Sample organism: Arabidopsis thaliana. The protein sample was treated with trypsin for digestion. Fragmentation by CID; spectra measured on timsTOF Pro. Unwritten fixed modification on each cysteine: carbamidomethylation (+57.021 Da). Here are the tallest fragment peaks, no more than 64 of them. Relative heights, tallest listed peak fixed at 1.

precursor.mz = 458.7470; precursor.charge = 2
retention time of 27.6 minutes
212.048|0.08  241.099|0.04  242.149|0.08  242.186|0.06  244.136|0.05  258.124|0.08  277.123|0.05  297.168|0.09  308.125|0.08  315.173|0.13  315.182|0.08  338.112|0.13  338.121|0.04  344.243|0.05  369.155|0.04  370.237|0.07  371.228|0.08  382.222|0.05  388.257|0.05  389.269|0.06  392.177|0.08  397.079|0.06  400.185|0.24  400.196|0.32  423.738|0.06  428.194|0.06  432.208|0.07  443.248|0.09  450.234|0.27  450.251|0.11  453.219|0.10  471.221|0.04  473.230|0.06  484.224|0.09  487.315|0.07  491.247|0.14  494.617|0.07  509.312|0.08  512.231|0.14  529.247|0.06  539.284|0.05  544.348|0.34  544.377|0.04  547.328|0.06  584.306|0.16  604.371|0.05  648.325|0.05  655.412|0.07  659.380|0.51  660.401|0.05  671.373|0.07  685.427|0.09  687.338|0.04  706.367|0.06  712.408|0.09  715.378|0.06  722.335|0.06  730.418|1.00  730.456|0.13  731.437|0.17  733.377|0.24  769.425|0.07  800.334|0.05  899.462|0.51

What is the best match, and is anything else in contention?
* WADGVQIK, 0.99

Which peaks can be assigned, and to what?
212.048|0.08 [none]  241.099|0.04 [none]  242.149|0.08 [none]  242.186|0.06 [y2-H2O]  244.136|0.05 [none]  258.124|0.08 [b2]  277.123|0.05 [none]  297.168|0.09 [none]  308.125|0.08 [none]  315.173|0.13 [none]  315.182|0.08 [none]  338.112|0.13 [none]  338.121|0.04 [none]  344.243|0.05 [none]  369.155|0.04 [none]  370.237|0.07 [none]  371.228|0.08 [y3-NH3]  382.222|0.05 [none]  388.257|0.05 [y3]  389.269|0.06 [none]  392.177|0.08 [none]  397.079|0.06 [none]  400.185|0.24 [internal DGVQ]  400.196|0.32 [none]  423.738|0.06 [none]  428.194|0.06 [none]  432.208|0.07 [none]  443.248|0.09 [none]  450.234|0.27 [prec-NH3++]  450.251|0.11 [none]  453.219|0.10 [none]  471.221|0.04 [none]  473.230|0.06 [none]  484.224|0.09 [none]  487.315|0.07 [y4]  491.247|0.14 [none]  494.617|0.07 [none]  509.312|0.08 [none]  512.231|0.14 [none]  529.247|0.06 [b5]  539.284|0.05 [none]  544.348|0.34 [y5]  544.377|0.04 [none]  547.328|0.06 [none]  584.306|0.16 [none]  604.371|0.05 [none]  648.325|0.05 [none]  655.412|0.07 [none]  659.380|0.51 [y6]  660.401|0.05 [none]  671.373|0.07 [none]  685.427|0.09 [none]  687.338|0.04 [none]  706.367|0.06 [none]  712.408|0.09 [y7-H2O]  715.378|0.06 [none]  722.335|0.06 [none]  730.418|1.00 [y7]  730.456|0.13 [none]  731.437|0.17 [none]  733.377|0.24 [none]  769.425|0.07 [none]  800.334|0.05 [none]  899.462|0.51 [none]

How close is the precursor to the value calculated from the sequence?
The calculated m/z equals 458.7480; accordingly, the error equals -2.1 ppm.

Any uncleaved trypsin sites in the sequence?
No.

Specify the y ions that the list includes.
y3, y4, y5, y6 and y7.

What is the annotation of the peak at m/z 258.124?
m/z 258.124 is assigned as b2, that is, the first 2 residues (WA), charge 1+.